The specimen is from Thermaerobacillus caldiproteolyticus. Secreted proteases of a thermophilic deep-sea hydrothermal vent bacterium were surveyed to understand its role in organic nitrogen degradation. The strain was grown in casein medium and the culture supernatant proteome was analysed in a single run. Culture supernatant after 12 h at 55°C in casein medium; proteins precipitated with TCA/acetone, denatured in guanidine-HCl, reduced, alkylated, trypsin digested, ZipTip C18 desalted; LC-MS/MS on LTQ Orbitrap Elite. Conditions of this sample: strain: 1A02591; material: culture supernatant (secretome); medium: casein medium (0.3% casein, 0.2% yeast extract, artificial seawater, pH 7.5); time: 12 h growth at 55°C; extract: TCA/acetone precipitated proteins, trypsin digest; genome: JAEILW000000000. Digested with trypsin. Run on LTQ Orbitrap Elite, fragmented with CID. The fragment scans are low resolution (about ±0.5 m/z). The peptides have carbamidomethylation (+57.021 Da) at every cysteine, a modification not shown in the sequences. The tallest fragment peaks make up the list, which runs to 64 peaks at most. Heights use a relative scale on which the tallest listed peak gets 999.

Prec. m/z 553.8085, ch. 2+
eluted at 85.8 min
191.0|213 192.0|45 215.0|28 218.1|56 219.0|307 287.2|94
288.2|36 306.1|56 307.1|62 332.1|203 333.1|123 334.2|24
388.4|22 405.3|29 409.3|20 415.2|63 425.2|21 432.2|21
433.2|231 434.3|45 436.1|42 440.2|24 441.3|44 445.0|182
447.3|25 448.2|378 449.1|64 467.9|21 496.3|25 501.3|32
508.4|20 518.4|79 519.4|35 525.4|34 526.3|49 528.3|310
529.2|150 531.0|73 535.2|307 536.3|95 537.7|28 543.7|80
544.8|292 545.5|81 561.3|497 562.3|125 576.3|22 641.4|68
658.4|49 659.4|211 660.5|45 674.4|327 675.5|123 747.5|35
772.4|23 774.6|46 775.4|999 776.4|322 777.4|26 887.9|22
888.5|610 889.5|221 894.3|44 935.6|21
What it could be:
1. AFITLLDDAK [99%]
Calculated mass: 1105.6019 Da
Error: +0.5 ppm
Bonds covered: 7 of 9
Protein: Tryptophan--tRNA ligase (trpS, A0A7V9Z6J0)
Organism: Thermaerobacillus caldiproteolyticus
Precursor neutral mass: 1105.602 Da
Residues the ladder does not order: A1-F2, A9-K10
Fragment assignments: a_2 (191.0), y_2 (218.1), b_2 (219.0), b_3 (332.1), y_3 (333.1), b_4-H2O (415.2), b_4 (433.2), b_4 isotope (434.3), y_8++ (445.0), y_4 (448.2), y_4 isotope (449.1), b_5-H2O (528.3), p-H2O++ (544.8), y_5 (561.3), y_5 isotope (562.3), b_6-H2O (641.4), b_6 (659.4), b_6 isotope (660.5), y_6 (674.4), y_6 isotope (675.5), y_7 (775.4), y_7 isotope (776.4), y_8 (888.5)